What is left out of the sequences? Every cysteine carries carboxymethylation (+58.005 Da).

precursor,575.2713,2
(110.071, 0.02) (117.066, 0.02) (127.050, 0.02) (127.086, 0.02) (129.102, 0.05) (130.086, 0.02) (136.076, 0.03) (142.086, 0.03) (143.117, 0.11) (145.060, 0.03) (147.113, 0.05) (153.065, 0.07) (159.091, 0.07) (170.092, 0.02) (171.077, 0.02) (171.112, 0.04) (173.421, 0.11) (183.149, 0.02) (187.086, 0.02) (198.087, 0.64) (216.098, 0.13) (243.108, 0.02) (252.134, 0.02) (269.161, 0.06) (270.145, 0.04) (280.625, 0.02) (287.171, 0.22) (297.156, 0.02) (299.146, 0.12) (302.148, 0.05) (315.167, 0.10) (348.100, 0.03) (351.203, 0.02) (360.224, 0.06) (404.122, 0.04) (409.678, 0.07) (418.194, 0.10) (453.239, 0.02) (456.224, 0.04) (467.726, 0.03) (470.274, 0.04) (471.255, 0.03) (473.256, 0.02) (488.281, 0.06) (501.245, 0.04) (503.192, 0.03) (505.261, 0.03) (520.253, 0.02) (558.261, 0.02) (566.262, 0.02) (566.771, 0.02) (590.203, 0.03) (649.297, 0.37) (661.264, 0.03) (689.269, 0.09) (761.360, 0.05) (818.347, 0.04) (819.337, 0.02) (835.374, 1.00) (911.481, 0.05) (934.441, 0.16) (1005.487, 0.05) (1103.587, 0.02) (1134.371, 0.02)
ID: GSAVWCQNVK
Match confidence: 99%
Competing matches: -
Modified residues: only the fixed ones
Monoisotopic mass: 1148.5284 Da
Mass error: -0.3 ppm
Share of listed intensity explained: 77%
Backbone bonds with an ion: 7 of 9
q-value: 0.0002
Protein: Prosaposin (PSAP, P07602)
Organism: Homo sapiens
Residues the ladder does not order: G1-S2, N8-V9
Marked peaks: y6 = 835.374, b3-18 = 198.087, y5 = 649.297, a4 = 287.171, y7 = 934.441, b3 = 216.098, int. AV-28 = 143.117, y6(2+) = 418.194, b4 = 315.167, y6-17(2+) = 409.678, immonium W = 159.091, y3 = 360.224, y4 = 488.281, y1-18 = 129.102, y1 = 147.113, y8 = 1005.487, y4-18 = 470.274, y6-17 = 818.347, b5 = 501.245, int. AV = 171.112, int. CQN = 404.122, b2 = 145.060, y7(2+) = 467.726, int. WCQN = 590.203, y4-17 = 471.255, int. CQNV = 503.192, int. WC = 348.100, b4-18 = 297.156, p-18(2+) = 566.262, b2-18 = 127.050, y1-17 = 130.086, int. QN = 243.108, a2 = 117.066

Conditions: Source organism: Homo sapiens. Sample conditions: strain: adipose-derived mesenchymal stromal cells; material: conditioned medium; treatment: none (resting); extract: proteins retained on 3 kDa filter. Protein cleavage by trypsin. Instrument: Orbitrap Fusion.